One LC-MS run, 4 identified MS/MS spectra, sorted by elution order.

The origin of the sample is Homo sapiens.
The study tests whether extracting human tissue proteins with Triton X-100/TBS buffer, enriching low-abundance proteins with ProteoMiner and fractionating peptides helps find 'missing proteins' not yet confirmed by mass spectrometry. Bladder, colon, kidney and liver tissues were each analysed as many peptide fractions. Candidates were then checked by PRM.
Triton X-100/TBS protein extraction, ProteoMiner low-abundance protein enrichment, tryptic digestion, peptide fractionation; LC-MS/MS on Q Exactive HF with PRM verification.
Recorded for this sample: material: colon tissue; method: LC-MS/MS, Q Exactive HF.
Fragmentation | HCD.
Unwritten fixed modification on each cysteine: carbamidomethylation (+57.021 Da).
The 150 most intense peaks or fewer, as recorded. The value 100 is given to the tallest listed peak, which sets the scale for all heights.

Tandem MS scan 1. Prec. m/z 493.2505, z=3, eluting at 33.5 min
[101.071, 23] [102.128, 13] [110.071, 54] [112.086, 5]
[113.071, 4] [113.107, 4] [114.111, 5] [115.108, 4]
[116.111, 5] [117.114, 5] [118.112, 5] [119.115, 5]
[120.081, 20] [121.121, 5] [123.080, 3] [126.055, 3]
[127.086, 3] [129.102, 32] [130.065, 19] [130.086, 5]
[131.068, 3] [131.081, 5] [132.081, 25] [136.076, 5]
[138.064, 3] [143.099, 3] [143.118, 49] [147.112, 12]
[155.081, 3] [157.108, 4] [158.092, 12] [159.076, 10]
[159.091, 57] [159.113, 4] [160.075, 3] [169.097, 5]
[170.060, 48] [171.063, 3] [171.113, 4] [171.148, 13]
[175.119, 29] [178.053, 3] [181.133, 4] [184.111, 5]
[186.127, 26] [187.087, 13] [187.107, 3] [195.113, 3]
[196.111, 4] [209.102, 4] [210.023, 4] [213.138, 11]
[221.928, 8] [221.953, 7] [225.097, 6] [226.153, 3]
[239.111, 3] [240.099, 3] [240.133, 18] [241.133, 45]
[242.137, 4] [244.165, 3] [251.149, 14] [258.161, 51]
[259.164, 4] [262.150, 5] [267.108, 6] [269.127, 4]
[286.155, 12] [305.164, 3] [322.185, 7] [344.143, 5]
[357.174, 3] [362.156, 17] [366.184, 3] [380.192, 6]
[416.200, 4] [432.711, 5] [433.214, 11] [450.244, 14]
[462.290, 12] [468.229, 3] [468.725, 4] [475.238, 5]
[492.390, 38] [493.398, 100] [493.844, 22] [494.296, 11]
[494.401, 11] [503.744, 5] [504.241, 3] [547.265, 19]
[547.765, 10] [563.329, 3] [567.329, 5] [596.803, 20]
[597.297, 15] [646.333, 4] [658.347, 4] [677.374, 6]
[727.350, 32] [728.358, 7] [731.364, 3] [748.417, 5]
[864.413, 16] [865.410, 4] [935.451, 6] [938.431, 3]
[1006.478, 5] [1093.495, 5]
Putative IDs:
- WVVSAAHCYKTR (99%)
Peak assignments:
mz,ion
110.071,immonium H
112.086,immonium R-NH3
136.076,immonium Y
157.108,y1-H2O
158.092,y1-NH3
159.091,immonium W
175.119,y1
258.161,a2
259.164,a2 isotope
286.155,b2
432.711,y6^2+
468.229,y7^2+
503.744,y8^2+
504.241,y8^2+ isotope
547.265,y9^2+
547.765,y9^2+ isotope
567.329,y4
596.803,y10^2+
646.333,y11^2+
727.350,y5
728.358,y5 isotope
864.413,y6
865.410,y6 isotope
935.451,y7
1006.478,y8

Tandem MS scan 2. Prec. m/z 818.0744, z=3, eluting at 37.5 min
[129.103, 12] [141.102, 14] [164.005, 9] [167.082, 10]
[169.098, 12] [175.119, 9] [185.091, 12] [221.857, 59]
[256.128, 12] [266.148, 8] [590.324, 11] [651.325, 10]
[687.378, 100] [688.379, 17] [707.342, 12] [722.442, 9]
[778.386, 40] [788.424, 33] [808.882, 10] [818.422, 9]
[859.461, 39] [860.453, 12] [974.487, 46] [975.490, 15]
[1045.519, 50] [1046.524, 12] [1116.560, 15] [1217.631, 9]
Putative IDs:
- APGSSHLGAPASTTTAADATPSGSLAR (90%)
Peak assignments:
mz,ion
141.102,a2
167.082,int. PS-H2O
169.098,b2
175.119,y1
185.091,int. PS
256.128,int. PAS
590.324,y6
651.325,y14-NH3^2+
687.378,y7
688.379,y7 isotope
707.342,b8
778.386,b9
788.424,y8
859.461,y9
974.487,y10
975.490,y10 isotope
1045.519,y11
1046.524,y11 isotope
1116.560,y12
1217.631,y13

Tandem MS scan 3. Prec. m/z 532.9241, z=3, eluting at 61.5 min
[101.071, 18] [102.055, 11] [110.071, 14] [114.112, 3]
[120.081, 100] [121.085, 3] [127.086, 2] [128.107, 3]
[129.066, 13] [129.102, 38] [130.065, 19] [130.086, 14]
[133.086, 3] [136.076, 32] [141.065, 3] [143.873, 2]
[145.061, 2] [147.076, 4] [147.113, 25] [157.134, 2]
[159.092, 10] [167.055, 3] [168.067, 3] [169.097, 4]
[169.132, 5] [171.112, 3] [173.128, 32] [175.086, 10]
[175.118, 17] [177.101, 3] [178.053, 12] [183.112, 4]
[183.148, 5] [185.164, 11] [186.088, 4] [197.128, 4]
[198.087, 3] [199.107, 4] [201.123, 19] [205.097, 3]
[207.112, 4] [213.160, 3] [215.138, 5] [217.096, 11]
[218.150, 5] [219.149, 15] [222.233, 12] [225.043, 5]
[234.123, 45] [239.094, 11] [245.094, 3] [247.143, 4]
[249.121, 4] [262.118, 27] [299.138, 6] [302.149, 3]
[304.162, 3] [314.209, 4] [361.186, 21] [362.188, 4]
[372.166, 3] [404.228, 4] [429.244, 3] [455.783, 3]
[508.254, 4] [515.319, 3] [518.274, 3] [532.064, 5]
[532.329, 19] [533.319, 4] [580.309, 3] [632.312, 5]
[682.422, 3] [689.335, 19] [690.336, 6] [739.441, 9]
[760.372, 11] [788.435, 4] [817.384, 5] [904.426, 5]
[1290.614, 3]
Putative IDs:
- NFVFGQSGAGNNWAK (99%)
Peak assignments:
mz,ion
101.071,immonium Q
120.081,immonium F
121.085,immonium F isotope
129.066,int. GA
129.102,y1-H2O
130.086,y1-NH3
145.061,int. SG
147.113,y1
159.092,immonium W
177.101,int. FG-CO
186.088,int. GQ
201.123,y2-NH3
205.097,int. FG
218.150,y2
219.149,int. FV-CO
234.123,a2
245.094,b2-NH3
247.143,int. FV
262.118,b2
361.186,b3
362.188,b3 isotope
372.166,int. NWA
404.228,y3
508.254,b4
518.274,y4
632.312,y5
689.335,y6
690.336,y6 isotope
760.372,y7
904.426,y9

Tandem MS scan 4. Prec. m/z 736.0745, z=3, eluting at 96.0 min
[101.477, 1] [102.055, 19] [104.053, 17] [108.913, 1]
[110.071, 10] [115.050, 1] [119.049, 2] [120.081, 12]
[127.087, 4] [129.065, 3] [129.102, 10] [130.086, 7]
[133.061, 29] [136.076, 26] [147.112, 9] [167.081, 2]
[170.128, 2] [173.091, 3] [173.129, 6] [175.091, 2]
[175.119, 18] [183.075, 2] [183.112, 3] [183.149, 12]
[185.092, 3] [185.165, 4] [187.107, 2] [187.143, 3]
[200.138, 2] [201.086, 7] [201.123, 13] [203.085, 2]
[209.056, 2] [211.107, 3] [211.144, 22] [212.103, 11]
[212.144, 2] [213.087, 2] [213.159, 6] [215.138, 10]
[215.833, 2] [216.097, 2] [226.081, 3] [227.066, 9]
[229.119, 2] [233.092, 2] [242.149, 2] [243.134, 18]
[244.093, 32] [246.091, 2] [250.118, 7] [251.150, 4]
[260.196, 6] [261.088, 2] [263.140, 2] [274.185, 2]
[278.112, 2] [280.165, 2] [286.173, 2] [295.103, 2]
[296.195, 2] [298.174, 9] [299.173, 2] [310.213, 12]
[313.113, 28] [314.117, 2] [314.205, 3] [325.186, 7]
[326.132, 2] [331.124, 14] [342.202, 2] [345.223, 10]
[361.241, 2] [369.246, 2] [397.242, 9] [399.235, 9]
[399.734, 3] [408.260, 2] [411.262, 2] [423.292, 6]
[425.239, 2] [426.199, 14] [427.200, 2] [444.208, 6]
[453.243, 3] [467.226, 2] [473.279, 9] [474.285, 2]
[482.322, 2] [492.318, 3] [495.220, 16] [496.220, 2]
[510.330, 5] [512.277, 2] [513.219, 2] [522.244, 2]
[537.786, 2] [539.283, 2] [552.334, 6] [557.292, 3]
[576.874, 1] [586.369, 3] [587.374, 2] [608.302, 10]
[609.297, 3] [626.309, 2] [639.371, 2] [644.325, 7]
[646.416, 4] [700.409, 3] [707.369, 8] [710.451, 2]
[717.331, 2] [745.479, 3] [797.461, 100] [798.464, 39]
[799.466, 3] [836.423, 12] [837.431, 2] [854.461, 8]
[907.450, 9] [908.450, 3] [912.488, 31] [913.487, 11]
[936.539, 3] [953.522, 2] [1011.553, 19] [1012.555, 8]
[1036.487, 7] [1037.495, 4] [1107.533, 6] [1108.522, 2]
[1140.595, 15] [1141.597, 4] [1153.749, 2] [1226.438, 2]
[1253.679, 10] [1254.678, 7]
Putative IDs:
- N[Deamidated]QSLLSPLVLEVDPNIQAVR (85%)
- NQ[Deamidated]SLLSPLVLEVDPNIQAVR (15%)
Localization is not certain.
Peak assignments for the leading candidate:
mz,ion
102.055,immonium E
167.081,int. SP-H2O
173.129,int. SL-CO
175.119,y1
183.112,int. SL-H2O
183.149,int. PL-CO
185.092,int. SP
185.165,int. LV-CO
201.123,int. SL
211.107,int. EV-H2O
211.144,int. PL
212.103,int. PN
213.087,int. DP
213.159,int. LV
215.138,int. LE-CO
216.097,a2
226.081,b2-H2O
227.066,b2-NH3
229.119,int. EV
242.149,int. IQ
243.134,int. LE
244.093,b2
274.185,y2
280.165,int. LSP-H2O
296.195,int. SLL-H2O
298.174,int. LSP
299.173,int. QAV
310.213,int. PLV
313.113,b3-H2O
314.117,b3-H2O isotope
314.205,int. SLL
325.186,int. PNI
331.124,b3
342.202,int. VLE
345.223,y3
397.242,int. SPLV
399.235,y7^2+
399.734,y7^2+ isotope
411.262,int. LLSP
426.199,b4-H2O
427.200,b4-H2O isotope
444.208,b4
453.243,int. PNIQ
473.279,y4
474.285,y4 isotope
539.283,b5-H2O
552.334,int. PLVLE
557.292,b5
586.369,y5
587.374,y5 isotope
626.309,b6-H2O
644.325,b6
700.409,y6
797.461,y7
798.464,y7 isotope
799.466,y7 2nd isotope
854.461,b8
912.488,y8
913.487,y8 isotope
953.522,b9
1011.553,y9
1012.555,y9 isotope
1140.595,y10
1141.597,y10 isotope
1253.679,y11
1254.678,y11 isotope